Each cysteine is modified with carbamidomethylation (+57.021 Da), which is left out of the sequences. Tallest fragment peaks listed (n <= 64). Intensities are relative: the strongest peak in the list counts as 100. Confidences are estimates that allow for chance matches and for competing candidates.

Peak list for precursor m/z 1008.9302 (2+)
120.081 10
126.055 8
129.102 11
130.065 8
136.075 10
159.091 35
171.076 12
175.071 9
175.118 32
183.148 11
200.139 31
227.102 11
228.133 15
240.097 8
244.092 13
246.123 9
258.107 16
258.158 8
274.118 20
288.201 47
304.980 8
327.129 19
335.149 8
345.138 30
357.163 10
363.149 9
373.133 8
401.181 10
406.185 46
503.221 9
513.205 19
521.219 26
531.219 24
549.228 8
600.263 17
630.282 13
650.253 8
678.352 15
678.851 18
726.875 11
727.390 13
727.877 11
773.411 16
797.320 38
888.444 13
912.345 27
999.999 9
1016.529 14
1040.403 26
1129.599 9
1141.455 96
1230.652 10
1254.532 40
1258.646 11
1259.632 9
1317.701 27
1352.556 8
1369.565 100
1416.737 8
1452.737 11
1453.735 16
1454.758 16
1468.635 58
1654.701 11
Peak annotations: 175.12 -> y1, 335.15 -> y2, 406.19 -> y3, 650.25 -> y5, 797.32 -> y6, 912.35 -> y7, 1040.40 -> y8, 1141.46 -> y9, 1254.53 -> y10, 1369.57 -> y11, 1468.64 -> y12, 1654.70 -> y13, 175.07 -> b2, 363.15 -> b4, 549.23 -> b5, 258.11 -> b3-18, 345.14 -> b4-18, 531.22 -> b5-18, 630.28 -> b6-18, 244.09 -> internal QD, 246.12 -> internal SW-28, 274.12 -> internal SW, 401.18 -> internal WVD, 120.08 -> imm. F, 159.09 -> imm. W
Call: SSTSWVDITQDFEDACR (almost certain)
Modifications: only the fixed ones
Error: -3.6 ppm
Order not fixed by the main ion series: T3-S4, E13-D14

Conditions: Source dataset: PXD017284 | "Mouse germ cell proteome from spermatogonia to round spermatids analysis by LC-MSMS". Biological source: Mus musculus. Sample conditions: material: male germ cells; fraction: fraction 1. Protein cleavage by trypsin. Fragmentation was carried out by HCD, with Q Exactive HF as the instrument.